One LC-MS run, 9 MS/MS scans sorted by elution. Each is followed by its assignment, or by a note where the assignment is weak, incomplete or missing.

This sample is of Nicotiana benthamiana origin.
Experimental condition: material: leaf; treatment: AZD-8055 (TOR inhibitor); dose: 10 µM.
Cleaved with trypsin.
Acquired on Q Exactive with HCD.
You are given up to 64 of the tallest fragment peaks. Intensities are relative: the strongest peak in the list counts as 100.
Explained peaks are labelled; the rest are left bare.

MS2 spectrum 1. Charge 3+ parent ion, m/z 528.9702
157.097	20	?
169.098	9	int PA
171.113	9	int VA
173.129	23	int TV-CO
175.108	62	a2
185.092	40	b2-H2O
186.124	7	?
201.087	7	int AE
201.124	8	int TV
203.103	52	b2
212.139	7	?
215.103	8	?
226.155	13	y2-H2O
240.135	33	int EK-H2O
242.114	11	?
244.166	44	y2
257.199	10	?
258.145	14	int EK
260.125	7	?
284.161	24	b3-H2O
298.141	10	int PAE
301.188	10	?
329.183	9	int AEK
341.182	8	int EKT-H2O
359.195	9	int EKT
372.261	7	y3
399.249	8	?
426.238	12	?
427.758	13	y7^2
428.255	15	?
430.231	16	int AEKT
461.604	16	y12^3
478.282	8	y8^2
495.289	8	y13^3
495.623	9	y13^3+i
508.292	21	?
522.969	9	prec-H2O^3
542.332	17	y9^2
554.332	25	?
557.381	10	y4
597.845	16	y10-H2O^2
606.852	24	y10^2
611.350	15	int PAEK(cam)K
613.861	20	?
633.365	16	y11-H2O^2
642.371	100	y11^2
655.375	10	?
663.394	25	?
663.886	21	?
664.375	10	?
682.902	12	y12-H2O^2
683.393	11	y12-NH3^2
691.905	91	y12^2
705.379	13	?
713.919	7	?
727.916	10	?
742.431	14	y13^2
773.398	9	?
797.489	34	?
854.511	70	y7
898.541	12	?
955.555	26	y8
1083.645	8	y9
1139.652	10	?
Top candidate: TTVAEKTPAEK(cam)KPK
Conf.: 70%
Alternatives: something else (30%)
Observed mass: 1583.889 Da

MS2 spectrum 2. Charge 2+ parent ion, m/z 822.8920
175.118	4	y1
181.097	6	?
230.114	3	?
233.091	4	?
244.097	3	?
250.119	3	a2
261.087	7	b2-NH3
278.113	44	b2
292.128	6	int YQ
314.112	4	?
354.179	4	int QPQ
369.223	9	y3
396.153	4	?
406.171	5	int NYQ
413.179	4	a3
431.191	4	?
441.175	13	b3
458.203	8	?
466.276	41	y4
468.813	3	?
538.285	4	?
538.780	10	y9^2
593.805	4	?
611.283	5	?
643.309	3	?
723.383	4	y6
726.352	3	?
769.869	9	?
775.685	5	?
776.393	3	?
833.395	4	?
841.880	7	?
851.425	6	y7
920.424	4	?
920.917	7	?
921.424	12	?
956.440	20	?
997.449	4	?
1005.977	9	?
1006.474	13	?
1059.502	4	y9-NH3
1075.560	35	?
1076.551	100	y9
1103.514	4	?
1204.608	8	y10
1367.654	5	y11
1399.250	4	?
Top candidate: YNYQPQQQQ(deam)PPPR
Conf.: 55%
Alternatives: YNYQPQQQ(deam)QPPPR (40%)
The peaks do not settle the modification site.
Observed mass: 1643.769 Da

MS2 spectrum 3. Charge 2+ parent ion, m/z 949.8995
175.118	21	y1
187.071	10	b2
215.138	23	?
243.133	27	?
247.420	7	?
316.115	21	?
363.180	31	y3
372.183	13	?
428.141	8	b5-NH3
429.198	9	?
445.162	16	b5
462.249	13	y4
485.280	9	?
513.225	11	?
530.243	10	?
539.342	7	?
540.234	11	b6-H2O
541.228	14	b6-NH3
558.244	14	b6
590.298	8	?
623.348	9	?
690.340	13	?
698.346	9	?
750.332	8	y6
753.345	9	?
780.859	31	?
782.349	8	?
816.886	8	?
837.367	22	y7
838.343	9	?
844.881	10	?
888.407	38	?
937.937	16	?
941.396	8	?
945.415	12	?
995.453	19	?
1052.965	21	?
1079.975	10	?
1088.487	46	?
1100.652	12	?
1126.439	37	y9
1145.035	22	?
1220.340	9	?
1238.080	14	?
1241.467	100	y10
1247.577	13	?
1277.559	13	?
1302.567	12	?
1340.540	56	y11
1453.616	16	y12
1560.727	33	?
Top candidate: DASGNLVDC(cam)ESC(cam)QVGMR with an M+1 precursor
Conf.: 99%
PTMs: carbamidomethylation on C9 and carbamidomethylation on C12
Elemental formula: C72H120N24O30S3
Explained intensity: 41%
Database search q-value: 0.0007
Observed mass: 1897.784 Da (M+1 peak)

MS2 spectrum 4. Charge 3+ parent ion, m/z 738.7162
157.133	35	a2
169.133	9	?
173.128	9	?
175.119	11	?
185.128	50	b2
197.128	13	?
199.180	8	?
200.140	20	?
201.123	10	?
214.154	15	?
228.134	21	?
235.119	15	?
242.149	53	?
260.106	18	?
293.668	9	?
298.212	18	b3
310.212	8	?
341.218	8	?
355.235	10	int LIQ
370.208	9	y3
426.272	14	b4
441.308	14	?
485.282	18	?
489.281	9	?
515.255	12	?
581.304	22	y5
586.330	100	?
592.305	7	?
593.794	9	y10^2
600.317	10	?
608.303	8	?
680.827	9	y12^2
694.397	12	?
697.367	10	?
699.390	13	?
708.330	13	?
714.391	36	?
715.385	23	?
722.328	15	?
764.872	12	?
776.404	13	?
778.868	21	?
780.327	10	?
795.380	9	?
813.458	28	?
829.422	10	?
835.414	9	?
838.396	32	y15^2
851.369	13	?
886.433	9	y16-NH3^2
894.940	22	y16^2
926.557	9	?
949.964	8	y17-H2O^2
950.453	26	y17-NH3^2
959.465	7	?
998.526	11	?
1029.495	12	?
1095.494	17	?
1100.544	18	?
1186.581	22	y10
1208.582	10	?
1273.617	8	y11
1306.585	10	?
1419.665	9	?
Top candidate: ALIQISLDSSPHEELPNHLT
Conf.: 99%
PTMs: none
Elemental formula: C97H156N26O33
Explained intensity: 28%
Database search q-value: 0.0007
Observed mass: 2213.127 Da

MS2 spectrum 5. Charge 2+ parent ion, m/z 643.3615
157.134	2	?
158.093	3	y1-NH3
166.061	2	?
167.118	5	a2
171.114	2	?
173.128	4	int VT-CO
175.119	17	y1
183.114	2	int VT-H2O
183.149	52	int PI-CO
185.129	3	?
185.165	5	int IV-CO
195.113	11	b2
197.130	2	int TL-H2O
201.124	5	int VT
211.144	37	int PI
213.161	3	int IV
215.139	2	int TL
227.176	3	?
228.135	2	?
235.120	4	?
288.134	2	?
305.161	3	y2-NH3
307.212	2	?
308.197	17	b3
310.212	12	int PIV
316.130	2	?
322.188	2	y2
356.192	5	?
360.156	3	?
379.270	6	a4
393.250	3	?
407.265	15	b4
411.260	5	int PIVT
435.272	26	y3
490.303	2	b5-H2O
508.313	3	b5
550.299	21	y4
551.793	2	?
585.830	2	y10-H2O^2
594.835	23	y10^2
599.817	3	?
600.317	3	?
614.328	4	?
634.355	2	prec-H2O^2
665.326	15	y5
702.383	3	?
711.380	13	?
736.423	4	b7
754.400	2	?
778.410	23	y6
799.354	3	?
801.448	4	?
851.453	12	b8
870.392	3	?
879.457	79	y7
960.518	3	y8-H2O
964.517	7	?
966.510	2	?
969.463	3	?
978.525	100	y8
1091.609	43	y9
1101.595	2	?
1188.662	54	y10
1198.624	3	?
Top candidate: PPIVTLDDLFR
Conf.: 99%
PTMs: none
Elemental formula: C60H96N14O17
Explained intensity: 87%
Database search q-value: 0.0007
Observed mass: 1284.708 Da

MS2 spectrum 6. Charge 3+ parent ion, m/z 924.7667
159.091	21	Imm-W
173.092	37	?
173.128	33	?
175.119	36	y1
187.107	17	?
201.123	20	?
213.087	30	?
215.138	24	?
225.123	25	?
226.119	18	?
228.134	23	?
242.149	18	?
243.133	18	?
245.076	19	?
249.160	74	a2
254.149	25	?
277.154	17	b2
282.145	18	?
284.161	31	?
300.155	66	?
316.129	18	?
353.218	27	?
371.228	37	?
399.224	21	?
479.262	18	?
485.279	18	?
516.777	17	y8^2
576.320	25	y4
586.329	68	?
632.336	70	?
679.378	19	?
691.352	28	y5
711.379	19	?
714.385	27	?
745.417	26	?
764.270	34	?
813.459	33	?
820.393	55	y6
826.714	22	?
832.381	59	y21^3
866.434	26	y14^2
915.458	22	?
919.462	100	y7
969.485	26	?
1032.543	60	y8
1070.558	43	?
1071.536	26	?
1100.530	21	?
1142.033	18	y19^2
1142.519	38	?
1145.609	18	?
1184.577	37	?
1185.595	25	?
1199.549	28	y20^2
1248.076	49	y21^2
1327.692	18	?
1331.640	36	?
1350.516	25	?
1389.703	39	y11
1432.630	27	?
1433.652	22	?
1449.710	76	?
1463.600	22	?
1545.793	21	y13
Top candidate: YLPDGSYEDWGVDELIVEDSWKR with an M+1 precursor
Conf.: 99%
PTMs: none
Elemental formula: C126H179N29O42
Explained intensity: 33%
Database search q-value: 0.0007
Observed mass: 2771.278 Da (M+1 peak)

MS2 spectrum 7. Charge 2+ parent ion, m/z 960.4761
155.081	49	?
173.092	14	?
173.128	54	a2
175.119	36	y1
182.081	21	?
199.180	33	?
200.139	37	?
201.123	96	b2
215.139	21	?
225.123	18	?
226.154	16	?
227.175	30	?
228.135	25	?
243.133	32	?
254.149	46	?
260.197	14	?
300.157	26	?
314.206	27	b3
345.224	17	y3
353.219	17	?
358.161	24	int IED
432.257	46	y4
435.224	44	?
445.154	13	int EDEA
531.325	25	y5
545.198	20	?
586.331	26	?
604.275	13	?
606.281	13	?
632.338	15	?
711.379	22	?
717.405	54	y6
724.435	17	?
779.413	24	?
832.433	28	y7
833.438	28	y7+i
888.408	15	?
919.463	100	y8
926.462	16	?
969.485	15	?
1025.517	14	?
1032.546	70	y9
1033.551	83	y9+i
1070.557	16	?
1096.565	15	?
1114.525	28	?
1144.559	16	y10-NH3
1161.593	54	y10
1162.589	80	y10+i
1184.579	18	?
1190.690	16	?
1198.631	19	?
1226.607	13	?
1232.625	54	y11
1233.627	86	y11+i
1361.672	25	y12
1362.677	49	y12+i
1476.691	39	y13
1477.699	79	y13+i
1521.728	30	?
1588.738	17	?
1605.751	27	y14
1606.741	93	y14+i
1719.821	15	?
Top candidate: SLIEDEAELSDWVSGLR with an M+1 precursor
Conf.: 99%
PTMs: none
Elemental formula: C83H131N21O31
Explained intensity: 61%
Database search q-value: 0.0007
Observed mass: 1918.938 Da (M+1 peak)

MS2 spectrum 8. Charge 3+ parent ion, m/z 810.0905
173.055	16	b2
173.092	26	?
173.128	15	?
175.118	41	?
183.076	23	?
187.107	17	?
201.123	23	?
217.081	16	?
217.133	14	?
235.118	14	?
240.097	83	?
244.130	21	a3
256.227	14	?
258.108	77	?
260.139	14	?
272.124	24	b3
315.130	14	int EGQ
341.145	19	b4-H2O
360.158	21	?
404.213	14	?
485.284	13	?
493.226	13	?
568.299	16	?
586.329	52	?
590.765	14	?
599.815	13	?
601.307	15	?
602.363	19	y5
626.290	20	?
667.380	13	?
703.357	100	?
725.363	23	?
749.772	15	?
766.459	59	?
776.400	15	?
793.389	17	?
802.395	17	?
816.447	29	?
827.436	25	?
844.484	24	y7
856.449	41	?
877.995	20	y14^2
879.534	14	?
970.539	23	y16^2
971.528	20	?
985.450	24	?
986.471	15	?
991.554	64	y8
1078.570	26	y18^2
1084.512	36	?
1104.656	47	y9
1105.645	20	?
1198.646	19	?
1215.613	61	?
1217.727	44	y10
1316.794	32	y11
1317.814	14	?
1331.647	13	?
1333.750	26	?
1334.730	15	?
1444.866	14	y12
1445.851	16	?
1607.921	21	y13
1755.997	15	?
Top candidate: DGVSEGQFYQVLLFELDAIRK with an M+1 precursor
Conf.: 99%
PTMs: none
Elemental formula: C111H171N27O34
Explained intensity: 26%
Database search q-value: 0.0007
Observed mass: 2427.250 Da (M+1 peak)

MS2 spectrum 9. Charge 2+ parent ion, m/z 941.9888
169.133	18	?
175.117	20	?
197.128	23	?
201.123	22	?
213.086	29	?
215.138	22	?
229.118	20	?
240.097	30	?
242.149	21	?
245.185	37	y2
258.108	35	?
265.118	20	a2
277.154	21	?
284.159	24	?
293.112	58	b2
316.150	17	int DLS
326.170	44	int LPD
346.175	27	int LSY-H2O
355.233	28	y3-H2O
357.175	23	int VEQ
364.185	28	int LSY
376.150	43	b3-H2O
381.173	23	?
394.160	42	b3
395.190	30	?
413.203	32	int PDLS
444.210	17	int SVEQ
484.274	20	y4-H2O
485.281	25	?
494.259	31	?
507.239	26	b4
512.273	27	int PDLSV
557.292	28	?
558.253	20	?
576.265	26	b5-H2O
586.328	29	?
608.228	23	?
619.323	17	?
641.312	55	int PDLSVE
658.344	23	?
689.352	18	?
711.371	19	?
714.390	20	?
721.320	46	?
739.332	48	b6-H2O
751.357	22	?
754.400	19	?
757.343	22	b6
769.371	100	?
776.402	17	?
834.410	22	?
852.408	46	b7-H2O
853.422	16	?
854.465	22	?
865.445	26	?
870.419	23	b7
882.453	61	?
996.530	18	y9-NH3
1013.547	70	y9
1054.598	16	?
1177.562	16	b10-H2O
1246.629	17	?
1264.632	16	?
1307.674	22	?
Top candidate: YETLSYLPDLSVEQLL
Conf.: 90%
PTMs: none
Elemental formula: C87H135N17O29
Explained intensity: 44%
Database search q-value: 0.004
Observed mass: 1881.963 Da